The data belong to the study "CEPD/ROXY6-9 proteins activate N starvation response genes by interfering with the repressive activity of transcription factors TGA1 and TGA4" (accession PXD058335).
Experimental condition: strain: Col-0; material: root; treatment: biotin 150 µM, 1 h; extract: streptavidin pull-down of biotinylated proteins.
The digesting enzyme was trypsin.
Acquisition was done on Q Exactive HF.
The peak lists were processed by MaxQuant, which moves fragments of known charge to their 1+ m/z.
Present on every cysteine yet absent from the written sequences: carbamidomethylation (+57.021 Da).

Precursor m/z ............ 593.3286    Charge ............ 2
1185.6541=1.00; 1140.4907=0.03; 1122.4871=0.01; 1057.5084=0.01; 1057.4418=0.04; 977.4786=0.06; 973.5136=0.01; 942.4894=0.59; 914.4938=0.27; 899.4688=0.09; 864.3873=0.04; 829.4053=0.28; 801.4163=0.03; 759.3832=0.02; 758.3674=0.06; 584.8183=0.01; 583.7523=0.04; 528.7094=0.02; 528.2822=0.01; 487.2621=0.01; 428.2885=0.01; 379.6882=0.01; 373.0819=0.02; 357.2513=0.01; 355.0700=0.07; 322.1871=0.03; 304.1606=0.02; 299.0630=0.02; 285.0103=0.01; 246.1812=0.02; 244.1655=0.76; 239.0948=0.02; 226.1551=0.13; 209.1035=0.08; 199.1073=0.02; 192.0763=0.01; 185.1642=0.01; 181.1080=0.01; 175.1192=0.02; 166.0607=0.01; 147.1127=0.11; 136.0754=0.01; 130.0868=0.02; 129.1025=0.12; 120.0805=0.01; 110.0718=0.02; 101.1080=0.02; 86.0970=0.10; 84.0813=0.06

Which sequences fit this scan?
LREETEAIPK
Confidence in the match: very high, 99%

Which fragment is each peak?
147.1127 (y1) | 244.1655 (y2) | 357.2513 (y3) | 428.2885 (y4) | 528.2822 (b4) | 758.3674 (b6) | 379.6882 (b6 2+) | 829.4053 (b7) | 942.4894 (b8) | 129.1025 (y1-H2O) | 130.0868 (y1-NH3) | 226.1551 (y2-H2O) | 914.4938 (a8) | 584.8183 (p-NH3 2+) | 1185.6541 (p) | 84.0813 (immonium K-NH3) | 86.0970 (immonium L/I) | 101.1080 (immonium K)